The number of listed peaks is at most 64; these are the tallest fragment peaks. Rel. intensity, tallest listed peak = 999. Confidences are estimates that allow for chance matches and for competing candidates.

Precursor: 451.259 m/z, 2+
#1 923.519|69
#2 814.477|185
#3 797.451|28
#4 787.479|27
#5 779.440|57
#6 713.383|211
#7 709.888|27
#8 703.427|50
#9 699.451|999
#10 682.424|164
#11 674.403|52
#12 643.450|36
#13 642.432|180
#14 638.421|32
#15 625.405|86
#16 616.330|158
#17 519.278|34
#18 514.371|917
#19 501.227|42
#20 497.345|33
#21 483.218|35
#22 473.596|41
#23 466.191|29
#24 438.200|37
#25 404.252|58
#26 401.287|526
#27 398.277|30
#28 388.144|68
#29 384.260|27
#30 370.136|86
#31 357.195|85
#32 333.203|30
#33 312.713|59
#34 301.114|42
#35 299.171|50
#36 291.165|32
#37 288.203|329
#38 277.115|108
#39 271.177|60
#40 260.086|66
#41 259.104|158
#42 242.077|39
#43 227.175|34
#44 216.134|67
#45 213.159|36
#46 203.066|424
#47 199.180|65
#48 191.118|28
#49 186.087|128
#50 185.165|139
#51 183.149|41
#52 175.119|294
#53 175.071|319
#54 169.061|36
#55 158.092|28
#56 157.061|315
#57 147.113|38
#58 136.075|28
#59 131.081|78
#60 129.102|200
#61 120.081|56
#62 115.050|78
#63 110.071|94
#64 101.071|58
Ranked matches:
#1 SDGQLILR (prob. 0.99)
Modifications: none
Chemical formula: C38H68N12O13
Share of listed intensity explained: 67%
Bond coverage: 7 of 7
Taxon: Akkermansia muciniphila
Identified fragments:
* 101.071 = imm. Q
* 158.092 = y1-NH3
* 175.071 = a2
* 175.119 = y1
* 186.087 = GQ internal
* 199.180 = LI-CO internal
* 203.066 = b2
* 227.175 = LI internal
* 242.077 = b3-H2O
* 260.086 = b3
* 271.177 = y2-NH3
* 288.203 = y2
* 299.171 = GQL internal
* 301.114 = DGQ internal
* 370.136 = b4-H2O
* 384.260 = y3-NH3
* 388.144 = b4
* 401.287 = y3
* 483.218 = b5-H2O
* 497.345 = y4-NH3
* 501.227 = b5
* 514.371 = y4
* 625.405 = y5-NH3
* 642.432 = y5
* 682.424 = y6-NH3
* 699.451 = y6
* 797.451 = y7-NH3
* 814.477 = y7
Likely co-fragmented peptide: LVSKPLPPDLGSK, 3+, precursor 450.94. Ions: y1 147.113, b2 213.159, y3 291.165, y4 404.252, y5 519.278, y6 616.330, b6 638.421, y7 713.383, y9 923.519

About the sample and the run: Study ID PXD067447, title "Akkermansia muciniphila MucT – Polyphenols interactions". Sample species: Akkermansia muciniphila ATCC BAA-835. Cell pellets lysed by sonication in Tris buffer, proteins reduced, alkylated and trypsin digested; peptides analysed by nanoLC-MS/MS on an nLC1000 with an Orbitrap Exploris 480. Digestion of the proteins employed trypsin. Fragmentation was carried out by HCD, with Orbitrap Exploris 480 as the instrument.